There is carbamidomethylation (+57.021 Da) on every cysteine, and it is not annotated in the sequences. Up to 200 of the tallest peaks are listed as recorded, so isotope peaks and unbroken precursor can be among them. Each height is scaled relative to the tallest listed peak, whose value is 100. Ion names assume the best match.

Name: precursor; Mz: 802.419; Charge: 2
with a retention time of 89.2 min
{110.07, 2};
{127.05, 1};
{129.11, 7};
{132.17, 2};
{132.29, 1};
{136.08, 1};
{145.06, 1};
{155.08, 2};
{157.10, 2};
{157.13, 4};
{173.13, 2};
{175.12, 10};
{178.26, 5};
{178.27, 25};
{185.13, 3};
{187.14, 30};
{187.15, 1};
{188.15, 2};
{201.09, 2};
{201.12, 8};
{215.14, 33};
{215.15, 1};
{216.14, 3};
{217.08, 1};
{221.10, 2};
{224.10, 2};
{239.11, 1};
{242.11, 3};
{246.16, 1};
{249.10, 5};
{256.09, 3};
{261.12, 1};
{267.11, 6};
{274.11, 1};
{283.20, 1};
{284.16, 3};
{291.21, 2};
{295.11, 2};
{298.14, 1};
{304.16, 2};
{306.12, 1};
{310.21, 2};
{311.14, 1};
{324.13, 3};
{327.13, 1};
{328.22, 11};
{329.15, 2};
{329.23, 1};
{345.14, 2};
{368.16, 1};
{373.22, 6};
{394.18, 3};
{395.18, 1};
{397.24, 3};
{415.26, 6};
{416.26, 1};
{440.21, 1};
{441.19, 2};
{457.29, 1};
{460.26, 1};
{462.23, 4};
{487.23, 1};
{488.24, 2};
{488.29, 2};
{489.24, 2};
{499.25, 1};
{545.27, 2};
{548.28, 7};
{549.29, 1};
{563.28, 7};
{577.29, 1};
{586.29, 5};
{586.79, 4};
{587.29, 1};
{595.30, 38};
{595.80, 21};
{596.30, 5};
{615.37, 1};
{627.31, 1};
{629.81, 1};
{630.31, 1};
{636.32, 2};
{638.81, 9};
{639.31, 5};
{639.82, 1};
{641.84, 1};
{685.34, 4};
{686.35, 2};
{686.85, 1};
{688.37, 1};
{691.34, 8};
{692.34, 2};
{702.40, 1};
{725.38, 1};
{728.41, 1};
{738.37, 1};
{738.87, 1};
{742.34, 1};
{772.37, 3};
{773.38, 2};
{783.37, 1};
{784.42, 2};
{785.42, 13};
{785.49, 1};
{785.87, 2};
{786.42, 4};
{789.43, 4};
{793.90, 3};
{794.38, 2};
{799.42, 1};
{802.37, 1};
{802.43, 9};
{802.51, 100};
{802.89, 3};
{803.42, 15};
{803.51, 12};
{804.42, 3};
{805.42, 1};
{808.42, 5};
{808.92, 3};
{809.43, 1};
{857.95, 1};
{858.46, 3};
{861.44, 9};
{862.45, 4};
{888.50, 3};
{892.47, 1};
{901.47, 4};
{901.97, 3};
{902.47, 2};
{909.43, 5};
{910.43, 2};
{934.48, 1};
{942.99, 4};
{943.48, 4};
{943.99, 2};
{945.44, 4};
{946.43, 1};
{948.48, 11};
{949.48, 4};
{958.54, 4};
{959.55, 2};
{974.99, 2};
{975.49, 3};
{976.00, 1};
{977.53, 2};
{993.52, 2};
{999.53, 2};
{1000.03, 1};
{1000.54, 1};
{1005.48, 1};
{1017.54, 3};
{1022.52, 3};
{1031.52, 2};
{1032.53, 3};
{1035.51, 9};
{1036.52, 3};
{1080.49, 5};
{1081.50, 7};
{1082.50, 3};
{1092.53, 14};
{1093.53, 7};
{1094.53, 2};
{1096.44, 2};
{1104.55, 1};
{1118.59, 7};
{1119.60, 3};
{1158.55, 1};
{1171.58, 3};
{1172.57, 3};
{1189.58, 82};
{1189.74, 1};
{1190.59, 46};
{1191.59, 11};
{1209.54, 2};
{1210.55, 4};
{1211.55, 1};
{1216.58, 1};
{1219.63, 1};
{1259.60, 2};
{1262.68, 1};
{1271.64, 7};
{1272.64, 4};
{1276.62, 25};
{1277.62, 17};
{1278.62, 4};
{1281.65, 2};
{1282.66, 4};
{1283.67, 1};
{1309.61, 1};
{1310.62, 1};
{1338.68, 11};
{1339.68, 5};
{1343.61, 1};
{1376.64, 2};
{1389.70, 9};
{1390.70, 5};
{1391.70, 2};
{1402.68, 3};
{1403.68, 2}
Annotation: [(127.05, "internal GS-H2O"), (145.06, "internal GS"), (155.08, "internal PG"), (173.13, "internal LS-CO"), (175.12, "y1"), (187.14, "a2"), (188.15, "a2 13C"), (201.12, "internal LS"), (215.14, "b2"), (216.14, "b2 13C"), (224.10, "internal SPG-H2O"), (242.11, "internal SPG"), (304.16, "y2"), (310.21, "b3-H2O"), (328.22, "b3"), (329.15, "internal SPGS"), (329.23, "b3 13C"), (397.24, "b4-H2O"), (415.26, "b4"), (416.26, "b4 13C"), (462.23, "y4"), (499.25, "internal PGSSGL"), (545.27, "y5-H2O"), (563.28, "y5"), (586.29, "y12-H2O 2+"), (586.79, "y12-H2O 2+ 13C"), (587.29, "y12-H2O 2+ 13C2"), (595.30, "y12 2+"), (595.80, "y12 2+ 13C"), (596.30, "y12 2+ 13C2"), (629.81, "y13-H2O 2+"), (638.81, "y13 2+"), (639.31, "y13 2+ 13C"), (639.82, "y13 2+ 13C2"), (691.34, "y6"), (692.34, "y6 13C"), (725.38, "b8-H2O"), (861.44, "y8"), (862.45, "y8 13C"), (948.48, "y9"), (949.48, "y9 13C"), (1035.51, "y10"), (1092.53, "y11"), (1093.53, "y11 13C"), (1094.53, "y11 13C2"), (1171.58, "y12-H2O"), (1189.58, "y12"), (1190.59, "y12 13C"), (1191.59, "y12 13C2"), (1259.60, "y13-NH3"), (1276.62, "y13"), (1277.62, "y13 13C"), (1278.62, "y13 13C2"), (1282.66, "b14-H2O"), (1283.67, "b14-H2O 13C"), (1389.70, "y14"), (1390.70, "y14 13C"), (1391.70, "y14 13C2")]
Best candidate: TLLSPGSSGLQTGTER
ID confidence: 0.99
Lower-ranked matches: none
Mods: none; Bond coverage: 12 of 15; Protein: Hypothetical conserved protein (RHE_PA00006, Q2K296); Position in protein: 125-140; Protein's organism: Rhizobium etli; Residues whose order the peaks leave open: T1-L2, G9-L10, G13-T14

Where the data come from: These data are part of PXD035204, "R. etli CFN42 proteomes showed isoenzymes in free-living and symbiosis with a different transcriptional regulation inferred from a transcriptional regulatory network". Sample organism: Rhizobium etli CFN 42. Conditions of this sample: strain: CFN42; material: free-living cells; setting: free-living culture; time: 6 h growth; medium: minimal medium with ammonium chloride and succinate. Enzyme used for proteolysis: trypsin. Instrument used: LTQ. Fragmentation used: HCD.